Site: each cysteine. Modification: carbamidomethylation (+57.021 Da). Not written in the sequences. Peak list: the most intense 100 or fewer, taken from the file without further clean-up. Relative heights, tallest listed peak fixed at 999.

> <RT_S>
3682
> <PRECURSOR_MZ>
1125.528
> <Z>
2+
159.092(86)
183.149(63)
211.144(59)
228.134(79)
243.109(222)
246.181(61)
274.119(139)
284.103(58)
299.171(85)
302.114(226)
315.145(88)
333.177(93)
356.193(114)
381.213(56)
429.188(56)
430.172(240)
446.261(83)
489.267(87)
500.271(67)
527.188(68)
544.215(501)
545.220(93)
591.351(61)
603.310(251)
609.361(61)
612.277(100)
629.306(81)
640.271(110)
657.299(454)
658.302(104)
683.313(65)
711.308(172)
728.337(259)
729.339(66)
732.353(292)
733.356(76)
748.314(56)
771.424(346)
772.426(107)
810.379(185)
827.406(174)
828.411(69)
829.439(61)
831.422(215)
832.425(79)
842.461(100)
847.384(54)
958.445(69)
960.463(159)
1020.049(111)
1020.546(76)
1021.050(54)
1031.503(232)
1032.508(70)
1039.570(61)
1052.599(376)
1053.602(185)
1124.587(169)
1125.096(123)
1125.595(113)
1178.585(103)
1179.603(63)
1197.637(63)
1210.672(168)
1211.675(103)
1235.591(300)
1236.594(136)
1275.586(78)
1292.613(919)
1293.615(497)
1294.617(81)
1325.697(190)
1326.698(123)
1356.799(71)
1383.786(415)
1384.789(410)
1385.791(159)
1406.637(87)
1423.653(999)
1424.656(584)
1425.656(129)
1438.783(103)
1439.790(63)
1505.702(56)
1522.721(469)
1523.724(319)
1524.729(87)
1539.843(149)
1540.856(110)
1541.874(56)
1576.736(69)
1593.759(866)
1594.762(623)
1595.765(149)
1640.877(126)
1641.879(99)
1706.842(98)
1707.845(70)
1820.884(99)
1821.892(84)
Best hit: DWQNIAVMGGFAEVENNEVK
Assignment confidence: almost certain, 99%
PTMs: none; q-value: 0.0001; Protein: ATP synthase epsilon chain (atpC, P26533); Taxon: Synechocystis sp.
Annotated peaks:
y2: 246.181
y4: 489.267
y5: 603.310
y6: 732.353
y7: 831.422
y8: 960.463
y9: 1031.503
y11: 1235.591
y12: 1292.613
y13: 1423.653
y14: 1522.721
y15: 1593.759
y16: 1706.842
y17: 1820.884
b2: 302.114
b3: 430.172
b4: 544.215
b5: 657.299
b6: 728.337
b7: 827.406
b8: 958.445
y12-NH3: 1275.586
y13-NH3: 1406.637
y14-NH3: 1505.702
y15-NH3: 1576.736
b2-H2O: 284.103
b4-NH3: 527.188
b5-NH3: 640.271
b6-NH3: 711.308
b7-NH3: 810.379
a2: 274.119
a5: 629.306
internal NI: 228.134
internal QN: 243.109
internal NIA: 299.171
internal WQ: 315.145
internal QNI: 356.193
internal WQN: 429.188
W immonium: 159.092
b4 isotope: 545.220
b5 isotope: 658.302
b6 isotope: 729.339
y6 isotope: 733.356
b7 isotope: 828.411
y7 isotope: 832.425
y9 isotope: 1032.508
y11 isotope: 1236.594
y12 isotope: 1293.615
y12 2nd isotope: 1294.617
y13 isotope: 1424.656
y13 2nd isotope: 1425.656
y14 isotope: 1523.724
y14 2nd isotope: 1524.729
y15 isotope: 1594.762
y15 2nd isotope: 1595.765
y16 isotope: 1707.845
y17 isotope: 1821.892

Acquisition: In terms of species, the sample is from Synechocystis sp. PCC 6803 substr. GT-I. The sample: strain: PCC 6803 substrain GT-I; material: cells; medium: BG-11; setting: turbidostat photobioreactor, artificial day-night light regime, 7% CO2. Peptides were produced with trypsin as the protease. Which instrument and fragmentation? Q Exactive HF and HCD.